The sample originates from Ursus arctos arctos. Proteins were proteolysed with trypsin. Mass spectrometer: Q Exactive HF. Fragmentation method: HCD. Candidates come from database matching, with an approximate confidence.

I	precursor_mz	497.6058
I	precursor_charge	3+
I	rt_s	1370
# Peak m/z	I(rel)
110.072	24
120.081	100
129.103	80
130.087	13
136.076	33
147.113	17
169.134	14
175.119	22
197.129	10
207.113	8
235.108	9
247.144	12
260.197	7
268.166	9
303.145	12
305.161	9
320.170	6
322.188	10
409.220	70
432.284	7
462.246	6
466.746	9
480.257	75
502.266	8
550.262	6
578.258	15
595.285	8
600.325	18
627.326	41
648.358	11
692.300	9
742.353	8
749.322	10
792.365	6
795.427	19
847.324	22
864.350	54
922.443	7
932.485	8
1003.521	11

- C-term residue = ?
  Lysine, written K.

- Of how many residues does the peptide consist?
  13 residues long.

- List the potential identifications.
  KYPVAHFTDATLK (99%)

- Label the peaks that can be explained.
  y1 (147.11) | y2 (260.20) | y4 (432.28) | y6 (648.36) | y7 (795.43) | y8 (932.49) | y8++ (466.75) | y9 (1003.52) | y9++ (502.27) | y11++ (600.33) | y1-H2O (129.10) | y1-NH3 (130.09) | int(PVA) (268.17) | imm H (110.07) | imm F (120.08) | imm Y (136.08)
Likely interfering peptide: YREENGDFASFR (3+, m/z 497.56): y1 (175.12) | b2 (320.17) | y2 (322.19) | y3 (409.22) | y4 (480.26) | b4 (578.26) | y5 (627.33) | b5 (692.30) | y6 (742.35) | b6 (749.32) | b7 (864.35)